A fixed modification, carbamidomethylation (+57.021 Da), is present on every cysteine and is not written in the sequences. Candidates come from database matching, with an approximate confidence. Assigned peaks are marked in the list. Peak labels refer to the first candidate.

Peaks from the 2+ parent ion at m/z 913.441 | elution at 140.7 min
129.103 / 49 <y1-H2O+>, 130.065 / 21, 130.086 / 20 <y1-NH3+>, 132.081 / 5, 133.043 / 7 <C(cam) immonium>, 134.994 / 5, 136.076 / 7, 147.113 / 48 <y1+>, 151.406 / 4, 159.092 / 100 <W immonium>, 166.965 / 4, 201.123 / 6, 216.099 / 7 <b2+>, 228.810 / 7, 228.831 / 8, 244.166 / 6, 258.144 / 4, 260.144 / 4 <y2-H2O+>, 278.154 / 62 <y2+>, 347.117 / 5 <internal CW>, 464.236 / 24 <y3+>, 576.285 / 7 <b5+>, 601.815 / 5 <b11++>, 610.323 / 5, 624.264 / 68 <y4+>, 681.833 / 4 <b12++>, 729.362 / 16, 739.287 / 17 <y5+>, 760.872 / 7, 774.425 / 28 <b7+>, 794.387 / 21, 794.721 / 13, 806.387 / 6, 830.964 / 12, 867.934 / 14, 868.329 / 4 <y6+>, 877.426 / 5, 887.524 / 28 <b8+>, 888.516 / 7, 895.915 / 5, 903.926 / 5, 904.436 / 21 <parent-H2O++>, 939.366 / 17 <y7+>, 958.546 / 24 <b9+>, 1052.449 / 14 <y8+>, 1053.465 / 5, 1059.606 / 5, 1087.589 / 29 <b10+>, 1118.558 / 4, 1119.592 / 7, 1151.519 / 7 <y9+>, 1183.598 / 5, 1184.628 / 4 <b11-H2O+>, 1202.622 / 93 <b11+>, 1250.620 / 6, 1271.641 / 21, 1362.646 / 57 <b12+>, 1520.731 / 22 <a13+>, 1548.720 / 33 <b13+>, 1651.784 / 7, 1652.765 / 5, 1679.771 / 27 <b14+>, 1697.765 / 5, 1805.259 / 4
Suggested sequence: SQGFRVVLAEDCWMK
Probability: 0.99
Could also be: nothing close
Mods: only the fixed ones | Elemental formula: C80H124N22O23S2 | Share of listed intensity explained: 76% | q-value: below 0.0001 | Taxon: Mus musculus | Precursor neutral mass: 1824.867 Da

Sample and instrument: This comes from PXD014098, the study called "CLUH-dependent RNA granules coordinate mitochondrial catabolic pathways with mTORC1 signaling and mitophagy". The sample under study is from Mus musculus. The sample: material: primary hepatocytes; genotype: liver-specific Cluh knockout. Peptides were generated by digestion with trypsin. Spectra from Q Exactive, fragmentation method HCD.